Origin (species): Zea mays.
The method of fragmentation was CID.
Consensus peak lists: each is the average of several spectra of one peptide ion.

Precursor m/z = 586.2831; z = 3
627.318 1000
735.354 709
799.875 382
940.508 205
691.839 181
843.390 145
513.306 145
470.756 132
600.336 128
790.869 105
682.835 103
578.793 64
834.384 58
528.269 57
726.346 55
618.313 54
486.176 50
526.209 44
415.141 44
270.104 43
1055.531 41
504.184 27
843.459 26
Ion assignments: b3-H2O = 270.104; y9++ = 470.756; b5-H2O = 486.176; b5 = 504.184; y5 = 513.306; internal-PTDPD = 526.209; y10++ = 528.269; y11++ = 578.793; y6 = 600.336; y12-H2O++ = 618.313; y12++ = 627.318; y13-H2O++ = 682.835; y13++ = 691.839; y14-H2O++ = 726.346; y14++ = 735.354; y15-H2O++ = 790.869; y15++ = 799.875; y16-H2O++ = 834.384; y16++ = 843.390; y8 = 843.459; y9 = 940.508; y10 = 1055.531
Candidate sequences:
* ASESEPTDPDKSPLAGR: 0.99
Explained intensity: 99%; Bond coverage: 11 of 16; Stretches of unproven order: D10-K11, P13-R17